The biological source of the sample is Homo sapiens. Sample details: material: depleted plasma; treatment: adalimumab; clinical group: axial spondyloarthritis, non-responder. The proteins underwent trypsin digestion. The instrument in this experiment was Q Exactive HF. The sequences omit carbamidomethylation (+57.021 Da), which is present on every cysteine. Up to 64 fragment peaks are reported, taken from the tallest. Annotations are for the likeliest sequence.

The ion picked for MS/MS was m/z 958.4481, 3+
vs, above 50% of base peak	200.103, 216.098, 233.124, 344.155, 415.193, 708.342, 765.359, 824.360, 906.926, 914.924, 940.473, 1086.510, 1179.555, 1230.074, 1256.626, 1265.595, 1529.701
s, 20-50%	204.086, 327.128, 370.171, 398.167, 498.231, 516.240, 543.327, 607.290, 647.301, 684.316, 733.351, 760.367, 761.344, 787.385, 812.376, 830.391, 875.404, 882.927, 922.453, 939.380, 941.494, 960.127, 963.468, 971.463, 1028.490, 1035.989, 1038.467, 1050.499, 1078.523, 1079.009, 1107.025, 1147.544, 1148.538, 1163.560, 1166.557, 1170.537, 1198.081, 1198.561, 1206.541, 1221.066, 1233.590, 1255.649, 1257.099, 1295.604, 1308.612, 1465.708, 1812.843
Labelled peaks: 824.360 -> y(7); 939.380 -> y(8) +D; 1038.467 -> y(9) +V; 1166.557 -> y(10) +K; 1295.604 -> y(11) +E; 1529.701 -> y(13) +PH; 765.359 -> y(13)^2; 914.924 -> y(15)^2 +PW(ox); 971.463 -> y(16)^2 +L; 1035.989 -> y(17)^2 +E; 1086.510 -> y(18)^2 +T; 1179.555 -> y(19)^2 +W; 1230.074 -> y(20)^2 +T; 1265.595 -> y(21)^2 +A; 216.098 -> b(3) +SGA; 344.155 -> b(4) +Q; 415.193 -> b(5) +A; 516.240 -> b(6) +T; 760.367 -> y(7)-64; 1148.538 -> y(10)-18; 1465.708 -> y(13)-64; 882.927 -> y(15)-64^2; 1147.544 -> y(19)-64^2; 1170.537 -> y(19)-18^2; 1198.081 -> y(20)-64^2; 1221.066 -> y(20)-18^2; 1233.590 -> y(21)-64^2; 1257.099 -> y(21)-17^2; 327.128 -> b(4)-17; 398.167 -> b(5)-17; 498.231 -> b(6)-18; 684.316 -> b(7)-18; 200.103 -> internal AQ
Leading candidate: SGAQATWTELPW(ox)PHEKVDGALCM(ox)EK [toss-up]
Neutral mass: 2872.322 Da